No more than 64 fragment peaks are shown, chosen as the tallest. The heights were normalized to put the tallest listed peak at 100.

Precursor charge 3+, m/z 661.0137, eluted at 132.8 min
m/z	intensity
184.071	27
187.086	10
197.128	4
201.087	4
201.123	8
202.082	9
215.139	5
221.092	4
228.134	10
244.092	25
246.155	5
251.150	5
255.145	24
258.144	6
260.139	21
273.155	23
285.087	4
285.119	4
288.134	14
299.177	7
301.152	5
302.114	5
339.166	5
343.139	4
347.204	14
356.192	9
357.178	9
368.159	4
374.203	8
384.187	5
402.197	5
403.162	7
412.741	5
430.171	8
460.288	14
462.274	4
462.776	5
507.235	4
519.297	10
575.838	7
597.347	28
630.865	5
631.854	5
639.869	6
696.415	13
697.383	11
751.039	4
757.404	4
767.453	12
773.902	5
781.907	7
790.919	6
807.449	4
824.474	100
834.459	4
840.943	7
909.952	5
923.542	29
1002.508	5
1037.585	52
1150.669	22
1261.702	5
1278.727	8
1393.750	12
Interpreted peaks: 246.155 [y2+ +AR], 347.204 [y3+ +T], 460.288 [y4+ +L], 597.347 [y5+ +H], 299.177 [y5++], 696.415 [y6+ +V], 767.453 [y7+ +A], 824.474 [y8+ +G], 412.741 [y8++], 923.542 [y9+ +V], 462.274 [y9++], 1037.585 [y10+ +N], 519.297 [y10++], 1150.669 [y11+ +L], 575.838 [y11++], 1278.727 [y12+ +Q], 639.869 [y12++], 1393.750 [y13+ +D], 697.383 [y13++], 840.943 [y15++ +TW], 202.082 [b3+ +GSG], 301.152 [b4+ +V], 402.197 [b5+ +T], 807.449 [y8-NH3+], 1261.702 [y12-NH3+], 630.865 [y12-H2O++], 781.907 [y14-NH3++], 184.071 [b3-H2O+], 384.187 [b5-H2O+], 273.155 [a4+], 374.203 [a5+], 197.128 [int(LT-H2O)], 201.123 [int(VT)], 215.139 [int(LT)], 228.134 [int(LN)], 244.092 [int(DQ)], 251.150 [int(HL)], 258.144 [int(GVT)], 260.139 [int(TW-CO)], 288.134 [int(TW)], 302.114 [int(WD)], 356.192 [int(QLN)], 357.178 [int(DQL)], 403.162 [int(TWD)], 430.171 [int(WDQ)]
Rank 1: GSGVTWDQLNVGAVHLTAR (99%)
Chemical formula: C86H137N27O27; Matched intensity: 85%; Bonds covered: 15 of 18; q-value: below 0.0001; Protein: Translocation and assembly module TamB C-terminal domain-containing protein (CT0208, Q8KFW2); Taxon: Chlorobaculum tepidum; Neutral mass: 1980.019 Da; Residues the ladder does not order: G1-G3, A18-R19

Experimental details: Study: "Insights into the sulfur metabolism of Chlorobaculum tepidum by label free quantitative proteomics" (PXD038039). Taxonomy: Chlorobaculum tepidum TLS. Sample conditions: material: whole cell lysate; time: 40 hours post incubation. Protein digestion was performed with trypsin. Fragmentation was carried out by HCD.